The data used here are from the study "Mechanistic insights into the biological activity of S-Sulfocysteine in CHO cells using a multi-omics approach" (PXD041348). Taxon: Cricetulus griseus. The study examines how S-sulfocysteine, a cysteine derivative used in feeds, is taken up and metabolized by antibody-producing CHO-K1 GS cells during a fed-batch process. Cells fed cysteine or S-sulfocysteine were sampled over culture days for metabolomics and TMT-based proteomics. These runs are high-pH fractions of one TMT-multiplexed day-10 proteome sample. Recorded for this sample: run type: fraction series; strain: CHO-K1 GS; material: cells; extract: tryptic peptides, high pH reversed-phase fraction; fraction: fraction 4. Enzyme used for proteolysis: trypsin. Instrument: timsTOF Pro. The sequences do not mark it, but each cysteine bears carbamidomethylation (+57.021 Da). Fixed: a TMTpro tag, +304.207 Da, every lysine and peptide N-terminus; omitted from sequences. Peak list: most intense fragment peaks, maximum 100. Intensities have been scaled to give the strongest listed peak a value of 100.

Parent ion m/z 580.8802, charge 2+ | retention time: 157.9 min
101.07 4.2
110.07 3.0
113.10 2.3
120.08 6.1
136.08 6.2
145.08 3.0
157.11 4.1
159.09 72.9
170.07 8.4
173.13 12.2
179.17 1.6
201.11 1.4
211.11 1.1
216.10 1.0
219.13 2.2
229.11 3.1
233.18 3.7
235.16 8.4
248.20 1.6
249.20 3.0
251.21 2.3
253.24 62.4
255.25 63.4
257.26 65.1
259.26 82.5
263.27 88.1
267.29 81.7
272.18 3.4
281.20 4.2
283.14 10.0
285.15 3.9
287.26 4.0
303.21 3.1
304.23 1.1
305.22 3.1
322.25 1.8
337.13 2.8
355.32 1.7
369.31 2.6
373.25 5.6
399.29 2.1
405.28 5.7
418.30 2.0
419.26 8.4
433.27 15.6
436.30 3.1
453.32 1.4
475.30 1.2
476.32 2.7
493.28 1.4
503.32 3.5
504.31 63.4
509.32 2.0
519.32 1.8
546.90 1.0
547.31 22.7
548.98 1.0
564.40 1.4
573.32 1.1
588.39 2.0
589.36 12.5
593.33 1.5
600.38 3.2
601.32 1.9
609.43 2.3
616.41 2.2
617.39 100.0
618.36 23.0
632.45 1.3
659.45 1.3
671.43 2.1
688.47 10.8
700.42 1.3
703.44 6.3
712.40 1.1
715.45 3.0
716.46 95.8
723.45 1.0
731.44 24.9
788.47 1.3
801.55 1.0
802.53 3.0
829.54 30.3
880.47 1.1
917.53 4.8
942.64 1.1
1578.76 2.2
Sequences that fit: {"QALVLLTV": "probable, 95%"}
Chemical formula: C48[13C]7H98N10[15N]2O14
Theoretical neutral mass: 1159.7501 Da
Intensity explained: 30%
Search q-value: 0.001
Precursor neutral mass: 1159.746 Da
Specificity: one end was not made by the enzyme
Order not shown by the fragments: T7-V8
Assigned peaks:
m/z 617.39: b3
m/z 716.46: b4
m/z 504.31: b2
m/z 829.54: b5
m/z 433.27: b1
m/z 688.47: a4
m/z 405.28: a1
m/z 101.07: imm. Q
m/z 476.32: a2
m/z 219.13: y2
m/z 942.64: b6
m/z 801.55: a5